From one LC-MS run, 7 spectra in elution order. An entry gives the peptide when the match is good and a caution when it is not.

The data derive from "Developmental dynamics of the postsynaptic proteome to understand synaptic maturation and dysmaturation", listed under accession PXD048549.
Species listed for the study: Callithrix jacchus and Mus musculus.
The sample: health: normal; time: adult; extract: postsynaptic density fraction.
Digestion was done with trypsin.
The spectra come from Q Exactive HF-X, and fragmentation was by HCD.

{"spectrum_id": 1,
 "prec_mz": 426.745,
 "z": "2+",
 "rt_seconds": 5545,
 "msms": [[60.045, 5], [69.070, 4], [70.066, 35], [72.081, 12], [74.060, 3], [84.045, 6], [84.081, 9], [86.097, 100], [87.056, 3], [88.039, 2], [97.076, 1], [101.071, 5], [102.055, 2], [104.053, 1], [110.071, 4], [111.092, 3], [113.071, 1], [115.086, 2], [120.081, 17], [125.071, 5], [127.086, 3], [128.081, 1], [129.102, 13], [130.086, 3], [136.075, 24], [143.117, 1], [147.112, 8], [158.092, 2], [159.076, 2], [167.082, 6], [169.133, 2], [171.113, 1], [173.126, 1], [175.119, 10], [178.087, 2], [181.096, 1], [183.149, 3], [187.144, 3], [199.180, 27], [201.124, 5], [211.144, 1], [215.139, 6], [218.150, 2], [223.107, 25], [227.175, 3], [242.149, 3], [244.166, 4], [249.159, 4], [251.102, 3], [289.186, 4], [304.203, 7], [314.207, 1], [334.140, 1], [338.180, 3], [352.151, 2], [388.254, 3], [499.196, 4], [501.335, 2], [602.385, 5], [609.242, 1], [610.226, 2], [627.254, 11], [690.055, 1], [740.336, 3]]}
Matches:
  SYTLVAAK (99%)
Matched intensity: 55% | Backbone bonds with an ion: 6 of 7 | Source protein: Erythrocyte membrane protein band 4.1 like 2 (EPB41L2, A0A2R8MX26) | Species: Callithrix jacchus
Marked peaks:
| m/z | ion |
|---|---|
| 147.112 | y1 |
| 218.150 | y2 |
| 289.186 | y3 |
| 388.254 | y4 |
| 501.335 | y5 |
| 602.385 | y6 |
| 251.102 | b2 |
| 352.151 | b3 |
| 129.102 | y1-H2O |
| 130.086 | y1-NH3 |
| 201.124 | y2-NH3 |
| 334.140 | b3-H2O |
| 60.045 | a1 |
| 223.107 | a2 |
| 143.117 | internal VA-CO |
| 171.113 | internal VA |
| 187.144 | internal TL-CO |
| 215.139 | internal TL |
| 242.149 | internal VAA |
| 314.207 | internal TLV |
| 72.081 | imm V |
| 74.060 | imm T |
| 84.081 | imm K-NH3 |
| 86.097 | imm L/I |
| 136.075 | imm Y |

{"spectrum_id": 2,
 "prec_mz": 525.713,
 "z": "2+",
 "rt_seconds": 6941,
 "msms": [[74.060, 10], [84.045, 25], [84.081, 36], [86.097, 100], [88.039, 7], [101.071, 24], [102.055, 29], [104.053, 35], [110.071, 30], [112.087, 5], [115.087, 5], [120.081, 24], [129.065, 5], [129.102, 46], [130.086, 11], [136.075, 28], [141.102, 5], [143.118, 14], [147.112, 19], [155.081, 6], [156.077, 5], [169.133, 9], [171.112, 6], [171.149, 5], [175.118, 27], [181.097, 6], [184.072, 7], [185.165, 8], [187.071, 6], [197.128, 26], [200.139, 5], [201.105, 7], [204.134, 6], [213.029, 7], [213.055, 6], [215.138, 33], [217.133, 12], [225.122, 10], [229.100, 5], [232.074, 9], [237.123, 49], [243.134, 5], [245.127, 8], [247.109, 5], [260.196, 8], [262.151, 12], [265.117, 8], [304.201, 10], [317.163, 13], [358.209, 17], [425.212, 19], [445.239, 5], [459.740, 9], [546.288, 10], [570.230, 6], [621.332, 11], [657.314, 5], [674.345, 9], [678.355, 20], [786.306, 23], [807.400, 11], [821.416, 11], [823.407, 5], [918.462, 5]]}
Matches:
  TYSEFC(+58.01)SR (98%)
Matched intensity: 27% | Backbone bonds with an ion: 4 of 7
Marked peaks:
| m/z | ion |
|---|---|
| 175.118 | y1 |
| 262.151 | y2 |
| 570.230 | y4 |
| 786.306 | y6 |
| 265.117 | b2 |
| 245.127 | y2-NH3 |
| 247.109 | b2-H2O |
| 74.060 | a1 |
| 237.123 | a2 |
| 84.045 | imm E-H2O |
| 102.055 | imm E |
| 112.087 | imm R-NH3 |
| 120.081 | imm F |
| 136.075 | imm Y |
Probable second peptide in the scan: ELEGPVYSR (2+, m/z 525.27): b2 243.134, y3 425.212, y5 621.332, y6 678.355, y7 807.400

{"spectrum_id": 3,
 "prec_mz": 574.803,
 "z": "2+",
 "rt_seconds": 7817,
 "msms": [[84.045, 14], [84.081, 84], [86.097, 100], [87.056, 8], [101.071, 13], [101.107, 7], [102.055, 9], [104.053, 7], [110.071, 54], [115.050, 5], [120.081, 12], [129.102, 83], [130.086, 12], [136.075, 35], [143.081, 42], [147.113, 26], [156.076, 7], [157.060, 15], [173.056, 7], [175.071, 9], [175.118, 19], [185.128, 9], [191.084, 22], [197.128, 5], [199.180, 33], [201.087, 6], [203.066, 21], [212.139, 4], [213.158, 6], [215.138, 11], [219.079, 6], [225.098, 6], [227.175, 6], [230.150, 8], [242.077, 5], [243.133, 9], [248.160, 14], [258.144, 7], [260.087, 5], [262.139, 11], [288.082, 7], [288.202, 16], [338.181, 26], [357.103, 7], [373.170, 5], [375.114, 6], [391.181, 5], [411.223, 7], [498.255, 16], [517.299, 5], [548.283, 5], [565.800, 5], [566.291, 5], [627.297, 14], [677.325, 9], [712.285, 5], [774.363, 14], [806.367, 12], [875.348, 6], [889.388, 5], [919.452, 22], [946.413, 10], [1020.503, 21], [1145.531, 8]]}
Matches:
  KTLEEMELR (99%)
Matched intensity: 35% | Backbone bonds with an ion: 7 of 8
Marked peaks:
| m/z | ion |
|---|---|
| 175.118 | y1 |
| 288.202 | y2 |
| 548.283 | y4 |
| 677.325 | y5 |
| 806.367 | y6 |
| 919.452 | y7 |
| 1020.503 | y8 |
| 230.150 | b2 |
| 212.139 | b2-H2O |
| 101.107 | a1 |
| 565.800 | p-H2O++ |
| 566.291 | p-NH3++ |
| 84.045 | imm E-H2O |
| 84.081 | imm K-NH3 |
| 86.097 | imm L/I |
| 102.055 | imm E |
| 104.053 | imm M |

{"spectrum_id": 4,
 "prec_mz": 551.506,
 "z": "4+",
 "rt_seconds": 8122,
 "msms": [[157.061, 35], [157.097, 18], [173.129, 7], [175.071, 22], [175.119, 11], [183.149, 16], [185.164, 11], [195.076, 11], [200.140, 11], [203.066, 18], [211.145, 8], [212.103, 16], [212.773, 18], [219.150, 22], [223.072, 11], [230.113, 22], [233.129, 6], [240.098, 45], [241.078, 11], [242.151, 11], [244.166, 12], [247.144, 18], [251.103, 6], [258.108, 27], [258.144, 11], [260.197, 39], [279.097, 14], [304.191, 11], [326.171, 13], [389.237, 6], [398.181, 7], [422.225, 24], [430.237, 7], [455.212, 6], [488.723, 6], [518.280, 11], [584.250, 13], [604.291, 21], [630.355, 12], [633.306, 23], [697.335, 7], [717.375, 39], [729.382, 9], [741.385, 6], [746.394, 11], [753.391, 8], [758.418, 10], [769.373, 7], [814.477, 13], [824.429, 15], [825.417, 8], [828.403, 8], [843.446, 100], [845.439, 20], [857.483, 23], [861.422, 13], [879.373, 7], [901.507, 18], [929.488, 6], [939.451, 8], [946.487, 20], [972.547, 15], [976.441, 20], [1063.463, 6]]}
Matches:
  SDPYHATTGPLSPSKDC(+58.01)GSPK (90%)
Matched intensity: 11% | Backbone bonds with an ion: 5 of 20
Marked peaks:
| m/z | ion |
|---|---|
| 244.166 | y2 |
| 879.373 | y8 |
| 976.441 | y9 |
| 488.723 | y9++ |
| 1063.463 | y10 |
| 203.066 | b2 |
| 157.097 | y3-H2O++ |
| 697.335 | b14-H2O++ |
| 175.071 | a2 |
Probable second peptide in the scan: EQPLDEELK (2+, m/z 550.78): b2 258.108, y2 260.197, y3 389.237, y4 518.280, y5 633.306, y6 746.394, y7 843.446

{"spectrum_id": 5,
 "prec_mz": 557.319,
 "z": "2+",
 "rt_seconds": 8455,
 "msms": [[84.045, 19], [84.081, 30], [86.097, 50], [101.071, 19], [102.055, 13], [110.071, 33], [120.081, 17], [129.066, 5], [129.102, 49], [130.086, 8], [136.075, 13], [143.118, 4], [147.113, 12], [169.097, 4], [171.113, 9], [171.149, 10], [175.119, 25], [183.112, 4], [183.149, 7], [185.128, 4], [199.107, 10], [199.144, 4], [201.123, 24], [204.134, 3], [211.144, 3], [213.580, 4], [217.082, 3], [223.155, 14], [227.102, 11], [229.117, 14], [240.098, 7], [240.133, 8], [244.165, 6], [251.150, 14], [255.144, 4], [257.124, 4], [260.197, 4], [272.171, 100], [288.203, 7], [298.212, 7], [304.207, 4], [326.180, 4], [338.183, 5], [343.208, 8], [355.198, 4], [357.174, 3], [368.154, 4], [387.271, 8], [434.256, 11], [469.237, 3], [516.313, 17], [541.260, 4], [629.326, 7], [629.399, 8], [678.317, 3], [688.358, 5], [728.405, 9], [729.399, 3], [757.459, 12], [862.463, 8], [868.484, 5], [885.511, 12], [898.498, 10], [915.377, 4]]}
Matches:
  VEQQIEVIR (99%)
Matched intensity: 33% | Backbone bonds with an ion: 7 of 8 | Source protein: Anillin (ANLN, F7HYW3) | Species: Callithrix jacchus
Marked peaks:
| m/z | ion |
|---|---|
| 175.119 | y1 |
| 288.203 | y2 |
| 387.271 | y3 |
| 516.313 | y4 |
| 629.399 | y5 |
| 757.459 | y6 |
| 885.511 | y7 |
| 229.117 | b2 |
| 357.174 | b3 |
| 868.484 | y7-NH3 |
| 434.256 | y7-H2O++ |
| 201.123 | a2 |
| 84.045 | imm E-H2O |
| 86.097 | imm L/I |
| 101.071 | imm Q |
| 102.055 | imm E |

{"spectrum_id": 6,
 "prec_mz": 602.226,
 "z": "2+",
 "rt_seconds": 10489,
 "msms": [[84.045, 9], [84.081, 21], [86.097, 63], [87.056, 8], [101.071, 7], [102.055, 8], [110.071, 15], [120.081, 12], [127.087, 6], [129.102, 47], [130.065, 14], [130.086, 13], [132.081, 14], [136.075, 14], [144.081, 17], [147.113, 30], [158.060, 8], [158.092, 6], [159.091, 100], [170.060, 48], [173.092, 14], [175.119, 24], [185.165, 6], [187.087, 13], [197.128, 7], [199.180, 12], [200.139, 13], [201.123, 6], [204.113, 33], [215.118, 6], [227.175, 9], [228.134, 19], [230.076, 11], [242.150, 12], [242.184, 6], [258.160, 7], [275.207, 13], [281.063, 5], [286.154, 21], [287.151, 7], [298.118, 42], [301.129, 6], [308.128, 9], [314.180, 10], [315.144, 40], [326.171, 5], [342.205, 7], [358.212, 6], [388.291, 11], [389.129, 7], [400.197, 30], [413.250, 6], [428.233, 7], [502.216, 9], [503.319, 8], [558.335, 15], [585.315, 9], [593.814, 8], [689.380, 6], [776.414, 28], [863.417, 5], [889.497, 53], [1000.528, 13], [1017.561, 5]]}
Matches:
  M(+15.99)C(+58.01)C(+58.01)ELALC(+58.01)K (90%)
Matched intensity: 20% | Backbone bonds with an ion: 2 of 8
Marked peaks:
| m/z | ion |
|---|---|
| 147.113 | y1 |
| 308.128 | y2 |
| 129.102 | y1-H2O |
| 130.086 | y1-NH3 |
| 281.063 | a2 |
| 84.045 | imm E-H2O |
| 84.081 | imm K-NH3 |
| 86.097 | imm L/I |
| 102.055 | imm E |

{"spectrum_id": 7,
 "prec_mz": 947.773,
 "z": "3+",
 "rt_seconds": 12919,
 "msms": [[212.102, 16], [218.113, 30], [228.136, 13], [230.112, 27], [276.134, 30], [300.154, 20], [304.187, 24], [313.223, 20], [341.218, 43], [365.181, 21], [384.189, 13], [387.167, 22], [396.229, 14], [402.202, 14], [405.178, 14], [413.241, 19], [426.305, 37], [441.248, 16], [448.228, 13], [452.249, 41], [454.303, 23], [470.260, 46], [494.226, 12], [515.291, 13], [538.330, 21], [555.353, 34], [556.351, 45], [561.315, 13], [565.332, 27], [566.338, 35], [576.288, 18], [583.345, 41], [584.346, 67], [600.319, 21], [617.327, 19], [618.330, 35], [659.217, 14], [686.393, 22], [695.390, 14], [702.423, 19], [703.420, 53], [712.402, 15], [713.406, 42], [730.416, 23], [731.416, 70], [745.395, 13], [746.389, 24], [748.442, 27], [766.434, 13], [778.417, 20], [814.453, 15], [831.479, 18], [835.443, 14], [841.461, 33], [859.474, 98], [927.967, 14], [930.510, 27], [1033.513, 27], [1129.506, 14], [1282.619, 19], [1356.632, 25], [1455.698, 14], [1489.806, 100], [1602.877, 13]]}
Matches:
  DDSEETVPNPFSQLTDQELEEYKK (60%)
  something else (40%)
Marked peaks:
| m/z | ion |
|---|---|
| 1282.619 | y10 |
| 927.967 | y15++ |
| 1033.513 | y17++ |
| 659.217 | b6-H2O |